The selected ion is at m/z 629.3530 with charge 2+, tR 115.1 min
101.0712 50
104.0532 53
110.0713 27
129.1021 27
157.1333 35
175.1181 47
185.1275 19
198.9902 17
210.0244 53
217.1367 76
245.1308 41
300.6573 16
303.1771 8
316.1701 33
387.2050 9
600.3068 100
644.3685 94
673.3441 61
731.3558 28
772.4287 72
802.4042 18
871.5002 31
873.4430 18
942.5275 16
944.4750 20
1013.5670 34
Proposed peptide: MLAAVQPLSATR (99%)
Modifications: none
Elemental formula: C54H96N16O16S
Theoretical neutral mass: 1256.6911 Da
Matched intensity: 61%
Backbone bonds with an ion: 6 of 11
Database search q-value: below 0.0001
Source protein: histidine kinase (PP_0887, Q88PG3)
Location: 33-44
Neutral mass: 1256.691 Da
Labelled peaks:
* 101.0712 = imm Q
* 104.0532 = imm M
* 157.1333 = LA-CO internal
* 175.1181 = y1
* 185.1275 = LA internal
* 217.1367 = a2
* 245.1308 = b2
* 316.1701 = b3
* 387.2050 = b4
* 644.3685 = y6
* 772.4287 = y7
* 871.5002 = y8
* 942.5275 = y9
* 1013.5670 = y10

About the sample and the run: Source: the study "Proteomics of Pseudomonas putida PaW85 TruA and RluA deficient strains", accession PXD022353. Material from Pseudomonas putida KT2440 was analysed. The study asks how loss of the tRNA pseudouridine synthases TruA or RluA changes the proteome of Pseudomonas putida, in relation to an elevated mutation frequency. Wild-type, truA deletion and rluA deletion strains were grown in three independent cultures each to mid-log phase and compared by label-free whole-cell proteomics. Conditions of this sample: strain: PaW85 (KT2440 isogenic); material: whole cells; genotype: truA deletion; medium: M9 glucose + casamino acids; time: mid-log phase. The protein sample was treated with trypsin for digestion. The data come from LTQ Orbitrap XL.